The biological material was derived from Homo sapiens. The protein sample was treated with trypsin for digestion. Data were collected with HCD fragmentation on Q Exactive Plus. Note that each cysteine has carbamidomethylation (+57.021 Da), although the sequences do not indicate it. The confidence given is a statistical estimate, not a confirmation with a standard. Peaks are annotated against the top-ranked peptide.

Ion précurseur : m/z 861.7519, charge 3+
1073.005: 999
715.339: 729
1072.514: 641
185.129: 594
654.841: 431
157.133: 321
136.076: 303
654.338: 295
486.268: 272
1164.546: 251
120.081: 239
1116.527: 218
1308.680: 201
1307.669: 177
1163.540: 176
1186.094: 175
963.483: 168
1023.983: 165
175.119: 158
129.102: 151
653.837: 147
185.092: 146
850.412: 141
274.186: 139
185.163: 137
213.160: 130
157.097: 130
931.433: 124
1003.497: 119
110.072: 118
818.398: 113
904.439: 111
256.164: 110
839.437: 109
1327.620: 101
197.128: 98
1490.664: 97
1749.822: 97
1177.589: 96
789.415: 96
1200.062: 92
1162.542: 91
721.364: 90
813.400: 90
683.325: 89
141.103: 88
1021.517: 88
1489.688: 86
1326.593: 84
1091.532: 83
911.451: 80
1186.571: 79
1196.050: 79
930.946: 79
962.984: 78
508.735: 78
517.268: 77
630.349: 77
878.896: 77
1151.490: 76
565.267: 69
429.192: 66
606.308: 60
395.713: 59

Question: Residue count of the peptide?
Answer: It contains 22 residues.

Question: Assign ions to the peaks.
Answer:
- y17++, 1072.514
- b2, 185.129
- a2, 157.133
- imm. Y, 136.076
- y19++, 1164.546
- imm. F, 120.081
- y9, 1163.540
- b10-H2O, 963.483
- y16++, 1023.983
- y1, 175.119
- y14-NH3++, 931.433
- y8, 1003.497
- y7, 904.439
- b3, 256.164
- y13, 1749.822
- y6, 789.415
- y20++, 1200.062
- y11, 1489.688
- y10, 1326.593
- b21-H2O++, 1196.050

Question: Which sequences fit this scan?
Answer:
  ALAPSPPAEFIYYCVDEDELKR (0.99)

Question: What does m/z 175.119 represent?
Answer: The m/z 175.119 peak is y1, meaning the last residue (R), charge 1+.

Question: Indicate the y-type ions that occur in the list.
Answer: y1, y6, y7, y8, y9, y10, y11, y13, y16, y17, y19 and y20.